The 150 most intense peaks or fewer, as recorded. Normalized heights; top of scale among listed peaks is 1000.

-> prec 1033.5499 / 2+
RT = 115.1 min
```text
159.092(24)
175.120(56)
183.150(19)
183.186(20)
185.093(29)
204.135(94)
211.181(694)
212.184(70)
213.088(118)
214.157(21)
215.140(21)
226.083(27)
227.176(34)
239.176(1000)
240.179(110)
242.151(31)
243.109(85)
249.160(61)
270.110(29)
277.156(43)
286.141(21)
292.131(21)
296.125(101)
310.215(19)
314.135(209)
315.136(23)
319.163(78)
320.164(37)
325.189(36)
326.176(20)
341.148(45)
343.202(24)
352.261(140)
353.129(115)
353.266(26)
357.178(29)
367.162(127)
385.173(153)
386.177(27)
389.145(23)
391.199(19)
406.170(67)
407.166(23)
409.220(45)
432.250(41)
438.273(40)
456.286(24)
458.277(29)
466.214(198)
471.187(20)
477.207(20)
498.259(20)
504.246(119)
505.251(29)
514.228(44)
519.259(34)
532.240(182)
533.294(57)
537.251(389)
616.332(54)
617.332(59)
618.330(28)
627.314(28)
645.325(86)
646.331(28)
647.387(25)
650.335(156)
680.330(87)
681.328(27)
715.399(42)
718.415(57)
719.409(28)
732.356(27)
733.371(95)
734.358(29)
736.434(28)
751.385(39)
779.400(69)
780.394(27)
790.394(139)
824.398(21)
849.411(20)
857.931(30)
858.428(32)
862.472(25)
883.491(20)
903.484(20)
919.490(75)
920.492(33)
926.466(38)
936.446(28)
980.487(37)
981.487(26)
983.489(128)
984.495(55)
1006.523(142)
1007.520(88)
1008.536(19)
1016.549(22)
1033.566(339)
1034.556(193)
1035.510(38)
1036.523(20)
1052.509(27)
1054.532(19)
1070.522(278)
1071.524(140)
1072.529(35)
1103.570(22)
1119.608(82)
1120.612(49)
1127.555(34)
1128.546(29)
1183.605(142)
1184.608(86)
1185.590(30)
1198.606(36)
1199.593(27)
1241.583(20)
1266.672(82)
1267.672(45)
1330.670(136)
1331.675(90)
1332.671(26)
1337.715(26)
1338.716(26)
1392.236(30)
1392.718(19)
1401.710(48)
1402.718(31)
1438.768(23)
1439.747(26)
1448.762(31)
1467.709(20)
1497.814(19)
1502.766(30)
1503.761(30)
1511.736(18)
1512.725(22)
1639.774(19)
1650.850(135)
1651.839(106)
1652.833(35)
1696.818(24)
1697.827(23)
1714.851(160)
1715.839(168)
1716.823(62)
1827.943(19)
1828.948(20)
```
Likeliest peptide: [Delta:H(2)C(2)]-VLLPDTAFISGFVM[Oxidation]TLDGK (confidence 85%)
Modified residues: an acetaldehyde adduct on the N-terminus and oxidation on M14
Calculated mass: 2065.0806 Da
Cleavages seen: 15 of 18
Order taken from the database: V1-L2, P4-D5, G18-K19
Matched peaks:
b2 239.176
a2 211.181
y10 1070.522
int PDT 314.135
int PDTAF 532.240
y16 1714.851
int PDTA 385.173
y10-CH4SO 1006.523
y11 1183.605
b3 352.261
y10 13C 1071.524
y12 1330.670
y16-CH4SO 1650.850
y9 983.489
int PD 213.088
b2 13C 240.179
y16-CH4SO 13C 1651.839
int PDT-H2O 296.125
y2 204.135
y12 13C 1331.675
y10-CH4SO 13C 1007.520
y6 680.330
int PDTAFI 645.325
y11 13C 1184.608
y12-CH4SO 1266.672
y11-CH4SO 1119.608
y3 319.163
y9-CH4SO 919.490
a2 13C 212.184
y7 779.400
y5 533.294
b7-H2O 718.415
y9 13C 984.495
y6-CH4SO 616.332
y11-CH4SO 13C 1120.612
y13 1401.710
y12-CH4SO 13C 1267.672
y7-CH4SO 715.399
y4 432.250
y8 926.466
int TAF 320.164
y16-CH4SO 13C2 1652.833
y10 13C2 1072.529
int LL 227.176
y9-CH4SO 13C 920.492
y16^2+ 13C 858.428
y13 13C 1402.718
y16^2+ 857.931
y14 1502.766
y14 13C 1503.761
int PD-CO 185.093
int PDTAFI 13C 646.331
b7 736.434
int PDTA 13C 386.177
y10-H2O 1052.509
y6 13C 681.328
y12 13C2 1332.671
y13-CH4SO 1337.715
y13-CH4SO 13C 1338.716
b3 13C 353.266
y8-CH4SO 862.472
y16-H2O 1696.818
y14-CH4SO 1438.768
int PDT 13C 315.136
y16-H2O 13C 1697.827
int LDG 286.141
int TL 215.140
int SGF 292.131
b8 883.491
y16-NH3^2+ 849.411
y17 13C 1828.948
int SGFV 391.199
y17 1827.943

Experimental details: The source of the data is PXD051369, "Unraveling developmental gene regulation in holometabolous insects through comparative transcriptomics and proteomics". The biological material was derived from Bombyx mori. Recorded for this sample: material: whole animal; time: pupa, day 3 post-pupation; stage: pupa. The sample was digested using trypsin. Which instrument and fragmentation? Orbitrap Exploris 480 and HCD.